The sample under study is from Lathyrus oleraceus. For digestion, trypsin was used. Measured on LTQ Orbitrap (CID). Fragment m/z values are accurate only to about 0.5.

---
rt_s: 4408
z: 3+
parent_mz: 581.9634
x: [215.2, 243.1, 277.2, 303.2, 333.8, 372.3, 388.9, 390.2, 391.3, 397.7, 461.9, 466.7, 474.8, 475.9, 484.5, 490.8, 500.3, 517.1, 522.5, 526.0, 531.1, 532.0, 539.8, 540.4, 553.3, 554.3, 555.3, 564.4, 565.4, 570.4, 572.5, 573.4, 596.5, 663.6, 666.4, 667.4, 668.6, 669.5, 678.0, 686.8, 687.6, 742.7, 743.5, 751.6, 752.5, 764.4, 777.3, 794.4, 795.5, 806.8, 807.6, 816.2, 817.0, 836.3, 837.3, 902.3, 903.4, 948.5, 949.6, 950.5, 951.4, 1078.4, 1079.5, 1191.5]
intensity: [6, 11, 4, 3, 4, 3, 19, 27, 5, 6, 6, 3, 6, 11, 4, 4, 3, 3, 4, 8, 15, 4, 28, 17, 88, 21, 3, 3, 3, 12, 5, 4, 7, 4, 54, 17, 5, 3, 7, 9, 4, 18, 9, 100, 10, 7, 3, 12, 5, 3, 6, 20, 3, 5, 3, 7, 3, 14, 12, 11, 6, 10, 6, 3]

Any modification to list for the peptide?
Nope.

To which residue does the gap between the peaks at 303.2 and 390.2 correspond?
The step is 87.0; serine (S) has residue mass 87.0 and matches it.

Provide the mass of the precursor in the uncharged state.
By the relation M = (m/z − 1.00728) × 3, M is 1742.868 Da.

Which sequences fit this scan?
IEEKYTWQIYSQR (prob. 0.99)

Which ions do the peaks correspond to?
{"215.2": "a2", "243.1": "b2", "277.2": "y4^2", "303.2": "y2", "388.9": "y6-H2O^2", "390.2": "y3", "391.3": "y3 iso1", "397.7": "y6^2", "475.9": "b7^2", "490.8": "y7^2", "500.3": "b4", "539.8": "b8^2", "553.3": "y4", "554.3": "y4 iso1", "596.5": "b9^2", "666.4": "y5", "667.4": "y5 iso1", "686.8": "y10^2", "751.6": "y11^2", "764.4": "b6", "794.4": "y6", "795.5": "y6 iso1", "816.2": "y12^2", "1078.4": "b8", "1079.5": "b8 iso1", "1191.5": "b9"}

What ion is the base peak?
The peak at m/z 751.6 is assigned to y11^2, which represents the last 11 residues (EKYTWQIYSQR), charge 2+.